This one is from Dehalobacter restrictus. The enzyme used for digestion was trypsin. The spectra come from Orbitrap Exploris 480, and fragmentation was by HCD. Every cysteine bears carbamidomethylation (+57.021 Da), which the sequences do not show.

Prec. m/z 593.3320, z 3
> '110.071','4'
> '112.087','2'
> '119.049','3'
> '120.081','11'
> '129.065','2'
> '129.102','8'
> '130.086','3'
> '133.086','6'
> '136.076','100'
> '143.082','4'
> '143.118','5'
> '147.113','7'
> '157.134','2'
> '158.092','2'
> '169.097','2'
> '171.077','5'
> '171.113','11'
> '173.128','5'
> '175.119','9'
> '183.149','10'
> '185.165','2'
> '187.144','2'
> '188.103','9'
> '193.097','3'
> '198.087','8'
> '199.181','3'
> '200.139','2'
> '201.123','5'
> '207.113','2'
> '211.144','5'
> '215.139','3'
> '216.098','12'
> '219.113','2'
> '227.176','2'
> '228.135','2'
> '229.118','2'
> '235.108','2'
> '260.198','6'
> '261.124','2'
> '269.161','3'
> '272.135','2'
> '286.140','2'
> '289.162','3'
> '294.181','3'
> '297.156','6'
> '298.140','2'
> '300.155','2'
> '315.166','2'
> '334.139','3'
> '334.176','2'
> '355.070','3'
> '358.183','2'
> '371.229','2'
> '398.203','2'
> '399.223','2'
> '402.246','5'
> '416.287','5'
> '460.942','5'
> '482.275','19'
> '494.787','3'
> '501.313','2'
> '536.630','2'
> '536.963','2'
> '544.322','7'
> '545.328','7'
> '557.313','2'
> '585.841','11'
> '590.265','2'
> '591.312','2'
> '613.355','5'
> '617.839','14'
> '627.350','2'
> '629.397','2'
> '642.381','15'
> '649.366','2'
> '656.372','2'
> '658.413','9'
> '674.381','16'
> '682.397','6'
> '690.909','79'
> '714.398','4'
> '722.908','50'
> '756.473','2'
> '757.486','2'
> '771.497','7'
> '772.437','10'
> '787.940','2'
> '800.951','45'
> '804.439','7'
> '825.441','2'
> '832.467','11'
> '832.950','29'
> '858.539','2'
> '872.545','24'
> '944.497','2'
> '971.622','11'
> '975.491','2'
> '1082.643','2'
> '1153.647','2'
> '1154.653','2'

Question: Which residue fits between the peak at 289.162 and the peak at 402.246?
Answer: The gap equals 113.084 and corresponds to leucine or isoleucine (L/I), which has a residue mass of 113.084.

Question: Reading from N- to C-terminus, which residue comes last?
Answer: That is arginine (R).

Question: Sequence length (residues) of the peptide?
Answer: The peptide is 16 residues long.

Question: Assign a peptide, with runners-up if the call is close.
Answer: IGYPLM(+15.99)VRPSFVLGGR [99%]

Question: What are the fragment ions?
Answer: 136.076 imm. Y, 690.909 y13-CH4SO++, 722.908 y13++, 800.951 y15-CH4SO++, 832.950 y15++, 482.275 y13+++, 674.381 y12++, 642.381 y12-CH4SO++, 617.839 y11++, 120.081 imm. F, 832.467 y8, 585.841 y11-CH4SO++, 171.113 b2, 772.437 y14-CH4SO++, 175.119 y1, 804.439 y14++, 143.118 a2, 402.246 y4, 714.398 y13-NH3++, 289.162 y3, 494.787 y9++, 158.092 y1-NH3, 536.963 y14+++ iso1, 272.135 y3-NH3, 228.135 int(LGG), 334.176 b3, 501.313 y5, 627.350 b6-CH4SO, 112.087 imm. R-NH3, 536.630 y14+++